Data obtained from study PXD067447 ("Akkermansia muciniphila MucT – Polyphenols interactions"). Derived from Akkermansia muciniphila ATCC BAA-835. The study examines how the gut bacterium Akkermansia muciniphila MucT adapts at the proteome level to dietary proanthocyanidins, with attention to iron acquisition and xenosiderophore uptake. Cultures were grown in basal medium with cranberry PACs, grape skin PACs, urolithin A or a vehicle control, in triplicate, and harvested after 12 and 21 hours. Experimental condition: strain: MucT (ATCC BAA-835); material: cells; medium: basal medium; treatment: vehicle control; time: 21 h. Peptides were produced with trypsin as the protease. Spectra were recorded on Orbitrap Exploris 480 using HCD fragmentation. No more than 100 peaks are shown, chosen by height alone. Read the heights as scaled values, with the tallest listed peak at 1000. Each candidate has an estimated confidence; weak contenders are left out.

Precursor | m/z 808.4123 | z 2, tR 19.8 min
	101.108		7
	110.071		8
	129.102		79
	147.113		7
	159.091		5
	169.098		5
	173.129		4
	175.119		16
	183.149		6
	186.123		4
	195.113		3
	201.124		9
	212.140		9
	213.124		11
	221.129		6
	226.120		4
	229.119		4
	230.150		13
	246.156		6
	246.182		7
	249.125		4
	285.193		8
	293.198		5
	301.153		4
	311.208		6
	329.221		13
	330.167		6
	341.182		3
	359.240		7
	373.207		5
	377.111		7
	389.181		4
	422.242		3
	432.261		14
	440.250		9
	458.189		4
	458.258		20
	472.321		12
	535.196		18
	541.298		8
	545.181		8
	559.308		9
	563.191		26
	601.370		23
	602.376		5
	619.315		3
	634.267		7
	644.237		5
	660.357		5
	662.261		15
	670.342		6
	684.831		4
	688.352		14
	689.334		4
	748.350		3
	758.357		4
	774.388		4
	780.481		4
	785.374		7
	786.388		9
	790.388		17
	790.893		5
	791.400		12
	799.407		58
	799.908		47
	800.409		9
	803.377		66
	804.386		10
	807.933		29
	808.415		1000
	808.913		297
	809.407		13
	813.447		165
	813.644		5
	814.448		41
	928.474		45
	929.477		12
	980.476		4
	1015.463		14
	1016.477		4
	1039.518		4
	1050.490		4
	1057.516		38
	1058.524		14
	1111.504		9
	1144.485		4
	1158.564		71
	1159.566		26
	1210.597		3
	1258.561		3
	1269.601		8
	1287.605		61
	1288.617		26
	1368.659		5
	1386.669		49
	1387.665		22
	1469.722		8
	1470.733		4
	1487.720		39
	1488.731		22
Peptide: KTVETEDPDEIIAR
Match probability: 99%
PTMs: none
Calculated mass: 1614.8101 Da
Matched intensity: 85%
From protein: Transporter, hydrophobe/amphiphile efflux-1 (HAE1) family (Amuc_2042, B2UP81)
Residues: 1045-1058
Organism: Akkermansia muciniphila
Residues the ladder does not order: P8-D9
Labelled peaks:
mz,ion
808.42,precursor^2+
808.91,precursor^2+ isotope
813.45,y7
1158.56,y10
803.38,b7
1287.61,y11
799.41,precursor-H2O^2+
1386.67,y12
799.91,precursor-H2O^2+ isotope
928.47,y8
814.45,y7 isotope
1487.72,y13
1057.52,y9
1159.57,y10 isotope
1288.62,y11 isotope
601.37,y5
1488.73,y13 isotope
1387.67,y12 isotope
458.26,b4
175.12,y1
1058.52,y9 isotope
688.35,b6
1015.46,b9
329.22,b3
230.15,b2
472.32,y4
929.48,y8 isotope
213.12,b2-NH3
804.39,b7 isotope
201.12,int TV
559.31,b5
212.14,b2-H2O
800.41,precursor-H2O^2+ 2nd isotope
440.25,b4-H2O
1269.60,y11-H2O
1469.72,y13-H2O
541.30,b5-H2O
785.37,b7-H2O
359.24,y3
101.11,a1
246.16,y2
330.17,int TVE
311.21,b3-H2O
670.34,b6-H2O
660.36,a6
602.38,y5 isotope
1368.66,y12-H2O
229.12,int VE
173.13,int TV-CO
684.83,y12-H2O^2+
1470.73,y13-H2O isotope